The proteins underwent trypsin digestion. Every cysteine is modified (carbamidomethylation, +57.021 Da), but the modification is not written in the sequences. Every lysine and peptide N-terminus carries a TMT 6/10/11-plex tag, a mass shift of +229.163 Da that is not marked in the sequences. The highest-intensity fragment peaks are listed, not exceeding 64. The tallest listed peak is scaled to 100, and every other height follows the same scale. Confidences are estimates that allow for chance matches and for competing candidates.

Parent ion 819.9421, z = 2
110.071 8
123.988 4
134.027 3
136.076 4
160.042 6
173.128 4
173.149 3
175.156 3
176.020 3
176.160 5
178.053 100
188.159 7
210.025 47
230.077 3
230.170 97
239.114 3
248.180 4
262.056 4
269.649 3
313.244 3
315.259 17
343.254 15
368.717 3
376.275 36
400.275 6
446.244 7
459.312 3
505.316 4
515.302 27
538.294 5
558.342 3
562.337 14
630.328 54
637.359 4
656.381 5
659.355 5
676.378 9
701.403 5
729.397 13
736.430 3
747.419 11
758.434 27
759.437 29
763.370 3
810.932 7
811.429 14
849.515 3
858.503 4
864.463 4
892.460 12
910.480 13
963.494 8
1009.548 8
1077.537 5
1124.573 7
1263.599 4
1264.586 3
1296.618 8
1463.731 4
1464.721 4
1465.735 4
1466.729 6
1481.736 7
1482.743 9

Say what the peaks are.
376.275	y1
505.316	y2
562.337	y3
676.378	y4
747.419	y5
910.480	y6
1009.548	y7
1124.573	y8
1296.618	y10
343.254	b1
400.275	b2
515.302	b3
630.328	b4
729.397	b5
892.460	b6
963.494	b7
1077.537	b8
1263.599	b10
659.355	y4-NH3
315.259	a1
701.403	a5
864.463	a6
810.932	precursor-H2O++
811.429	precursor-NH3++
136.076	Imm-Y
230.170	cleaved tag

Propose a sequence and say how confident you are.
IGDDVYANGEK
Estimated probability: 99%

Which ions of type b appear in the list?
b1, b2, b3, b4, b5, b6, b7, b8 and b10.

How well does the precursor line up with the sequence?
The error is +1.8 ppm, given a calculated m/z of 819.9406.

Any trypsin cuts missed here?
Count: 0.